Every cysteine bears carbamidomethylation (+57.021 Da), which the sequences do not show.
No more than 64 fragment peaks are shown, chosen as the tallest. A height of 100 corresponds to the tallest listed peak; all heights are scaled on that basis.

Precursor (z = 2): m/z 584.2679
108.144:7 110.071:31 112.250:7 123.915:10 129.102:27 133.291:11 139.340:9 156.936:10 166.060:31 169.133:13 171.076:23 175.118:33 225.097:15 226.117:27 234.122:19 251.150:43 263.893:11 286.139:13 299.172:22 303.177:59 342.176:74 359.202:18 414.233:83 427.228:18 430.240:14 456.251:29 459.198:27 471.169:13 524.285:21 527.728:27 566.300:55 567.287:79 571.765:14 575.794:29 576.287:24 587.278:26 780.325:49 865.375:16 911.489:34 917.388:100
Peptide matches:
* IHHSGSMDQR (0.99)
PTMs: none | Theoretical neutral mass: 1166.5251 Da | Bonds covered: 5 of 9 | From protein: 1-phosphatidylinositol 4,5-bisphosphate phosphodiesterase delta-1 (PLCD1, P51178) | Location: 129-138 | Organism: Homo sapiens | Neutral mass: 1166.521 Da | Peptide ends: one end was not made by the enzyme | Order not shown by the fragments: S4-D8
Assignments: 175.118 y1, 303.177 y2, 780.325 y7, 917.388 y8, 459.198 y8^2, 527.728 y9^2, 251.150 b2, 110.071 imm(H)

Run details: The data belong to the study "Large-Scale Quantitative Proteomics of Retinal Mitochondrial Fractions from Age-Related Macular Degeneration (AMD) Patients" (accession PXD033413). Derived from Homo sapiens. The sample: material: retinal pigment epithelium, organelle-enriched fraction; clinical group: no AMD (Minnesota Grading System stage 1). Protein digestion was performed with trypsin. Tandem mass spectra were obtained on Orbitrap Fusion Lumos.